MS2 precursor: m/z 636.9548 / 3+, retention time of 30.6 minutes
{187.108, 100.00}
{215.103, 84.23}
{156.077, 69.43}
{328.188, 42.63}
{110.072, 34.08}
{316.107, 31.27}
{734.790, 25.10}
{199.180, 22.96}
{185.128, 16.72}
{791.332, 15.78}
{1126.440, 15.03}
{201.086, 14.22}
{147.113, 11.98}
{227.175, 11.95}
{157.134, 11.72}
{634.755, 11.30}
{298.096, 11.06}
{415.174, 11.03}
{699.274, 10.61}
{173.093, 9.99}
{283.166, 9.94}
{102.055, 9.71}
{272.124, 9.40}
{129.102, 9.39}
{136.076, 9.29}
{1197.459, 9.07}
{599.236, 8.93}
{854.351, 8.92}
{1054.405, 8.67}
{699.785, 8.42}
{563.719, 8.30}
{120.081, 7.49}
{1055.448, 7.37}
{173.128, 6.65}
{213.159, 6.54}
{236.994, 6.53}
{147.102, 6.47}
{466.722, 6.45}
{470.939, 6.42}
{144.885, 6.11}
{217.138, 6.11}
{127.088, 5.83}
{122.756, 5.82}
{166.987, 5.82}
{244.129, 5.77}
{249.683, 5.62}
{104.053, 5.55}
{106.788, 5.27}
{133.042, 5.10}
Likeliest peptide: DVLLAEAANC[Carbamidomethyl]HYHVC[Carbamidomethyl]H, high
Modifications: carbamidomethylation on C10 and carbamidomethylation on C15
Chemical formula: C81H121N25O25S2
Theoretical neutral mass: 1907.8407 Da
Error: +1.0 ppm
Cleavage: one end was not made by the enzyme
Order taken from the database: D1-V2, N9-H13
Assignments:
156.077: y1 +H
316.107: y2 +C[Carbamidomethyl]
415.174: y3 +V
1126.440: y8
563.719: y8^2
1197.459: y9 +A
599.236: y9^2
634.755: y10^2 +A
699.274: y11^2 +E
734.790: y12^2 +A
791.332: y13^2 +L
215.103: b2 +DV
328.188: b3 +L
298.096: y2-H2O
187.108: a2
157.134: int LA-CO
173.093: int AE-CO
185.128: int LA
199.180: int LL-CO
201.086: int AE
213.159: int VL
227.175: int LL
272.124: int AEA
102.055: Imm-E
110.072: Imm-H
133.042: Imm-C(cam)
136.076: Imm-Y

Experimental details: The proteins underwent trypsin digestion. Instrument: Q Exactive HF, HCD.